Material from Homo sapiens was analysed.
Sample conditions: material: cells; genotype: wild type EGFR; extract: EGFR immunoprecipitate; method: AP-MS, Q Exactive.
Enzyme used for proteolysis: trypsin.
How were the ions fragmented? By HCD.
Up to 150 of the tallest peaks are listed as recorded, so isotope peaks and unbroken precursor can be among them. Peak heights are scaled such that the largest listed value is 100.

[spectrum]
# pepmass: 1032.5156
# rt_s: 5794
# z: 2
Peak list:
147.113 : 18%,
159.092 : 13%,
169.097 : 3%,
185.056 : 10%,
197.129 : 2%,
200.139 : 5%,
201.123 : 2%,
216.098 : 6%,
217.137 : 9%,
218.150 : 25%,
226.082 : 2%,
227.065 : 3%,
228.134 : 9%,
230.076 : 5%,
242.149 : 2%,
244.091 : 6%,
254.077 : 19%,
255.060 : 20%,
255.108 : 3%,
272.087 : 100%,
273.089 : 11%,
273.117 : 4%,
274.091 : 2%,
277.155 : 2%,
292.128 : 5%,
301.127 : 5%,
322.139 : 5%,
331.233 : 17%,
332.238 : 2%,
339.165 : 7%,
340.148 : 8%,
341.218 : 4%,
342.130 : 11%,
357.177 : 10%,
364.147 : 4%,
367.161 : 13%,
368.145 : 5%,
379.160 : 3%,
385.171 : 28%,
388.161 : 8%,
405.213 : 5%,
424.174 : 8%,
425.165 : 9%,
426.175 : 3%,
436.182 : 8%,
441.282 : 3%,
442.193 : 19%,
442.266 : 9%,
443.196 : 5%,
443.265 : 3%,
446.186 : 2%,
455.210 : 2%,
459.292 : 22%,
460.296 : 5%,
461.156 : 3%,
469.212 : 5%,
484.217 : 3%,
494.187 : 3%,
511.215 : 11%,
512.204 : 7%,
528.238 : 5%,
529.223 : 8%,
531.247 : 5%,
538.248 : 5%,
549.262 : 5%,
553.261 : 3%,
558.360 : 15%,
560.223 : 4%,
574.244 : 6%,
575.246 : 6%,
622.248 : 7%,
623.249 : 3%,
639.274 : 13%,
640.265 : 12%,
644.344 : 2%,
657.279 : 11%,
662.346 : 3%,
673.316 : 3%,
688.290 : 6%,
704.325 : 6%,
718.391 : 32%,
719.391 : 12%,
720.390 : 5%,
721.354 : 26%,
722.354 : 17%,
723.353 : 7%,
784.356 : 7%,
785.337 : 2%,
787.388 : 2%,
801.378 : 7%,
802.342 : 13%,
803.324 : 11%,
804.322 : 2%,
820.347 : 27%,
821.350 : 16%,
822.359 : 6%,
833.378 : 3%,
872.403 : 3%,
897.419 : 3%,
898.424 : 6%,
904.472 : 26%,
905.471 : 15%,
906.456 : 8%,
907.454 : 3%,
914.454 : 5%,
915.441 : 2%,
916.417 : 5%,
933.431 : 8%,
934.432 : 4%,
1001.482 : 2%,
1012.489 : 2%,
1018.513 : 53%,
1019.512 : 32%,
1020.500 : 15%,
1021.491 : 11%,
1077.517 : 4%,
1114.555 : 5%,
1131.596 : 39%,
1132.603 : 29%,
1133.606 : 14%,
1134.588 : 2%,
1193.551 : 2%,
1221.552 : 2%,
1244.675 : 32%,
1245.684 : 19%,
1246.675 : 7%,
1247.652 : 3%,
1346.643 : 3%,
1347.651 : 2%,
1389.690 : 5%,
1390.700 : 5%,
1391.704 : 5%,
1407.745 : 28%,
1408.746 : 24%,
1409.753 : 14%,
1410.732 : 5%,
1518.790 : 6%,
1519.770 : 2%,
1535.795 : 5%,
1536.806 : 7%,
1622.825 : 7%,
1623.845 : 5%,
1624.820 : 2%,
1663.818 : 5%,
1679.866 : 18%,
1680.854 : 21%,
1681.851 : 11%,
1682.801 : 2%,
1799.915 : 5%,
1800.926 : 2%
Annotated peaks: 147.113 -> y_1+ | 159.092 -> imm. W | 200.139 -> y_2-H2O+ | 201.123 -> y_2-NH3+ | 216.098 -> int SQ | 218.150 -> y_2+ | 228.134 -> int NI | 242.149 -> int QI | 244.091 -> a_2+ | 254.077 -> b_2-H2O+ | 255.060 -> b_2-NH3+ | 255.108 -> int GSQ-H2O | 272.087 -> b_2+ | 273.089 -> b_2+ M+1 | 273.117 -> int GSQ | 274.091 -> b_2+ M+2 | 277.155 -> int YL | 292.128 -> int QY | 301.127 -> int NW | 331.233 -> y_3+ | 332.238 -> y_3+ M+1 | 341.218 -> int LLN | 357.177 -> a_3+ | 367.161 -> b_3-H2O+ | 368.145 -> b_3-NH3+ | 379.160 -> int SQY | 385.171 -> b_3+ | 388.161 -> int C[Carbamidomethyl]VQ | 405.213 -> int QYL | 425.165 -> b_4-NH3+ | 436.182 -> int GSQY | 441.282 -> y_4-H2O+ | 442.193 -> b_4+ | 442.266 -> y_4-NH3+ | 443.196 -> b_4+ M+1 | 443.265 -> y_4-NH3+ M+1 | 446.186 -> int WC[Carbamidomethyl]V | 459.292 -> y_4+ | 460.296 -> y_4+ M+1 | 461.156 -> int NWC[Carbamidomethyl] | 511.215 -> b_5-H2O+ | 529.223 -> b_5+ | 558.360 -> y_5+ | 574.244 -> int LNWC[Carbamidomethyl] | 639.274 -> b_6-H2O+ | 657.279 -> b_6+ | 718.391 -> y_6+ | 719.391 -> y_6+ M+1 | 720.390 -> y_6+ M+2 | 802.342 -> b_7-H2O+ | 803.324 -> b_7-NH3+ | 804.322 -> b_7-NH3+ M+1 | 820.347 -> b_7+ | 821.350 -> b_7+ M+1 | 822.359 -> b_7+ M+2 | 904.472 -> y_7+ | 905.471 -> y_7+ M+1 | 933.431 -> b_8+ | 934.432 -> b_8+ M+1 | 1001.482 -> y_8-NH3+ | 1018.513 -> y_8+ | 1019.512 -> y_8+ M+1 | 1131.596 -> y_9+ | 1132.603 -> y_9+ M+1 | 1133.606 -> y_9+ M+2 | 1244.675 -> y_10+ | 1245.684 -> y_10+ M+1 | 1346.643 -> b_11+ | 1347.651 -> b_11+ M+1 | 1407.745 -> y_11+ | 1408.746 -> y_11+ M+1 | 1409.753 -> y_11+ M+2 | 1535.795 -> y_12+ | 1536.806 -> y_12+ M+1 | 1622.825 -> y_13+ | 1679.866 -> y_14+
Matches:
#1 [Acetyl]-DNIGSQYLLNWC[Carbamidomethyl]VQIAK: 0.99
PTMs: acetylation on the N-terminus and carbamidomethylation on C12
Molecular formula: C92H142N24O28S
Theoretical neutral mass: 2063.0146 Da
Error: +1.0 ppm
Cleavages seen: 15 of 16
Protein's organism: Homo sapiens
Neutral mass: 2063.017 Da
Stretches of unproven order: D1-N2